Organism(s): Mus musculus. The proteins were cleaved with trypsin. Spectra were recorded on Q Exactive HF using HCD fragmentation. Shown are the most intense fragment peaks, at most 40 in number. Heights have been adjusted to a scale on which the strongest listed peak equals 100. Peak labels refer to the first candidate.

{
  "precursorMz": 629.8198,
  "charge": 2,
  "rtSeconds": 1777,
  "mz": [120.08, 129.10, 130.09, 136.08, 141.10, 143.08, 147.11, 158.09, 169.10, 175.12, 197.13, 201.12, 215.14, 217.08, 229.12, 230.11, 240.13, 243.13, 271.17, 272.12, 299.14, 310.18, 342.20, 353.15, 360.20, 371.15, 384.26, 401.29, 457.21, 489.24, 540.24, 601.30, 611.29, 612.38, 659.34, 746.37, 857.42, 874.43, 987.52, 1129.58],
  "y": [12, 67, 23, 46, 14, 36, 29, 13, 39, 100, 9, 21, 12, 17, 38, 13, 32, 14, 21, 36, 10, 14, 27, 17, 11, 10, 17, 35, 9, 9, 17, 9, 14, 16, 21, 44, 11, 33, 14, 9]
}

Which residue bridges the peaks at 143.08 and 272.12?
The two peaks differ by 129.04; this matches glutamate (E), residue mass 129.04.

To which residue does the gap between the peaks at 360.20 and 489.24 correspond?
With a residue mass of 129.04, glutamate (E) matches the gap of 129.04.

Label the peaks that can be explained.
y1: 175.12
y3: 360.20
y4: 489.24
y6: 659.34
y7: 746.37
y8: 874.43
y9: 987.52
b2: 143.08
b3: 272.12
y1-NH3: 158.09

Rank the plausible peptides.
AAELQSGLEANR (firm, 99%)